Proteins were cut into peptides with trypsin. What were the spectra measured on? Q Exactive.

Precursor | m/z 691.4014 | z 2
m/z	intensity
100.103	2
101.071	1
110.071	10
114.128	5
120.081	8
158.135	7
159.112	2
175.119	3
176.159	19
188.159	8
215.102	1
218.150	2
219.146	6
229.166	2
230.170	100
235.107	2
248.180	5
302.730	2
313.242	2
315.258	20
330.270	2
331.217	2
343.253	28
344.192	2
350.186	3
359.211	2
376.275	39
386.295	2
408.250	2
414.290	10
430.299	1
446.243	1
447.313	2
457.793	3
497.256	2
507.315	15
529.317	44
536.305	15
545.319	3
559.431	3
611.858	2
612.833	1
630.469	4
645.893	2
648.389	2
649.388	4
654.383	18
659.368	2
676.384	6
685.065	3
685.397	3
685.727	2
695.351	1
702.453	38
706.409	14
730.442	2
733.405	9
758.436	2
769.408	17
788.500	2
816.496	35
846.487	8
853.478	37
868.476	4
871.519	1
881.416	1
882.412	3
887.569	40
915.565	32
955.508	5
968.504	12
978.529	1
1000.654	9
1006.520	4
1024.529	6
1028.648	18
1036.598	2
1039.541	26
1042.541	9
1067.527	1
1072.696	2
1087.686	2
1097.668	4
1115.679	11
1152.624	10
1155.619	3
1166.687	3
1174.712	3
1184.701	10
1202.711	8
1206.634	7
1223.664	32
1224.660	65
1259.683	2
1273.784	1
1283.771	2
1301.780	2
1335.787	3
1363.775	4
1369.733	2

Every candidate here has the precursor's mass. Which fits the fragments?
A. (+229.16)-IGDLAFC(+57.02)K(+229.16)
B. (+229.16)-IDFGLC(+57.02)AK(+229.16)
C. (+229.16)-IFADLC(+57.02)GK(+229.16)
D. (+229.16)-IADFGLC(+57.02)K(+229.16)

Choice D ((+229.16)-IADFGLC(+57.02)K(+229.16)). Matching b and y ions: 6 for A, 5 for B, 6 for C and 14 for D.

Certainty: confident
Fragment matches:
mz,ion
376.275,y1 +K(+229.16)
536.305,y2 +C(+57.02)
649.388,y3 +L
706.409,y4 +G
853.478,y5 +F
968.504,y6 +D
1039.541,y7 +A
343.253,b1 +(+229.16)-I
414.290,b2 +A
529.317,b3 +D
676.384,b4 +F
733.405,b5 +G
846.487,b6 +L
1006.520,b7 +C(+57.02)
315.258,a1
386.295,a2
648.389,a4
978.529,a7
120.081,F immonium
230.170,cleaved tag